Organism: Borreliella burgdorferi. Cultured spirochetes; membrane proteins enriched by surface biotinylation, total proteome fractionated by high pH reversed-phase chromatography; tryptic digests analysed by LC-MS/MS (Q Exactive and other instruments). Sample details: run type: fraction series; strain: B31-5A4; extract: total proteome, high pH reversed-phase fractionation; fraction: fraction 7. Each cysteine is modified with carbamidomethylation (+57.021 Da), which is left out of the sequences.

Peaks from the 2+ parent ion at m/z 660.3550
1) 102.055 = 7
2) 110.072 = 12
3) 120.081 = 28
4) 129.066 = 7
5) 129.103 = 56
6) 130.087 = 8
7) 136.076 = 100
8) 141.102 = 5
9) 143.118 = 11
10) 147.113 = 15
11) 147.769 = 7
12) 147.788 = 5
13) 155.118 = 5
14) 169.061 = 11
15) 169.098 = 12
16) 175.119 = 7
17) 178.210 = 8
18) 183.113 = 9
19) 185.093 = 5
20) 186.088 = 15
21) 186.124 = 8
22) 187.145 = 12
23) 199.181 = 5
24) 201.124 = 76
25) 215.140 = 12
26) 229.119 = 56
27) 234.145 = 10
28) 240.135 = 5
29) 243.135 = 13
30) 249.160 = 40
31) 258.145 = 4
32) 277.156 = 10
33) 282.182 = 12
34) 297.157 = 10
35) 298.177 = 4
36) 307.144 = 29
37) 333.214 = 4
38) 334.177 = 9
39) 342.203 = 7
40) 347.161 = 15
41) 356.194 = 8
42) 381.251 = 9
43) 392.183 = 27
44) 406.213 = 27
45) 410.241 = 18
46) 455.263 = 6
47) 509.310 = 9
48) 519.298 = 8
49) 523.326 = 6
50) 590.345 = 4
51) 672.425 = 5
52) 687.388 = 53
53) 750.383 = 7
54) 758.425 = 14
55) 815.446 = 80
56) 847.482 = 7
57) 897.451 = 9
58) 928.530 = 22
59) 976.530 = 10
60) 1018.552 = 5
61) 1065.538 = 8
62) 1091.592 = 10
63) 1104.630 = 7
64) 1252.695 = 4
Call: DIYIGAPAIVCK
Probability: 99%
Close rivals: n/a
Mods: only the fixed ones; Formula: C60H98N14O17S; Calculated monoisotopic mass: 1318.6955 Da; Error: -0.0 ppm; Neutral mass: 1318.695 Da; Order taken from the database: D1-I2, P7-A8
What each peak is: 147.113 = y1; 307.144 = y2; 406.213 = y3; 519.298 = y4; 687.388 = y6; 758.425 = y7; 815.446 = y8; 928.530 = y9; 1091.592 = y10; 229.119 = b2; 392.183 = b3; 129.103 = y1-H2O; 130.087 = y1-NH3; 201.124 = a2; 129.066 = int GA; 141.102 = int AP-CO; 169.098 = int AP; 240.135 = int APA; 249.160 = int IY-CO; 277.156 = int IY; 282.182 = int PAI; 297.157 = int GAPA; 334.177 = int YIG; 381.251 = int PAIV; 136.076 = immonium Y